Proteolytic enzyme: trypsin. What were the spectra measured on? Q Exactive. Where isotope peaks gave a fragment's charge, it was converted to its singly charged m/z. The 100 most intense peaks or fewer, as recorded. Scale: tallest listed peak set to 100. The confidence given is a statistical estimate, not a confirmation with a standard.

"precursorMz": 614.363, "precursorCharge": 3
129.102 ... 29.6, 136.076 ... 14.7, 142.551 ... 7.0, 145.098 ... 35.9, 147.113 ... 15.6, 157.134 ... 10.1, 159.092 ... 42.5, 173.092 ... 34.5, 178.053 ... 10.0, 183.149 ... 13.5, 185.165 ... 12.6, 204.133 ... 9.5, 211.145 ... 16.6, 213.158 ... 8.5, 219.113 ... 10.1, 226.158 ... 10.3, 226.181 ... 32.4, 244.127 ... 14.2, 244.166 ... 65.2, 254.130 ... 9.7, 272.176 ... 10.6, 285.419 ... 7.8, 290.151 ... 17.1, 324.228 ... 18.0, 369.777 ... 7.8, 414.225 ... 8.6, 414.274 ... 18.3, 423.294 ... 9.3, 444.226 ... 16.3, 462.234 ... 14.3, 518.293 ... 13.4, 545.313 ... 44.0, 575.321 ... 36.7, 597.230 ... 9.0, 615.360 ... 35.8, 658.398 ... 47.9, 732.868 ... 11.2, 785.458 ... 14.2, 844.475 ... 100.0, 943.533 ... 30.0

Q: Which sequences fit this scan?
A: TAAFAIPLLVWIMGLPK (0.99)

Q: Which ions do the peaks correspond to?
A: 844.475 y7; 244.166 y2; 658.398 y6; 545.313 y5; 159.092 Imm-W; 575.321 b6; 145.098 a2; 173.092 b2; 129.102 y1-H2O; 414.274 y4; 324.228 IPL internal; 290.151 AAF internal; 211.145 IP internal; 444.226 b5-H2O; 147.113 y1; 462.234 b5; 785.458 b8; 244.127 b3; 183.149 IP-CO internal; 226.158 y2-H2O; 219.113 AF internal; 423.294 PLLV internal; 414.225 y7-NH3^2

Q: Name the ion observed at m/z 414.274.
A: Ion y4 is the peak at m/z 414.274: the last 4 residues (GLPK), charge 1+.

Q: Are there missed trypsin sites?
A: None.

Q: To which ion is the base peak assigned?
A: The annotation at m/z 844.475 is y7, which stands for the last 7 residues (WIMGLPK), charge 1+.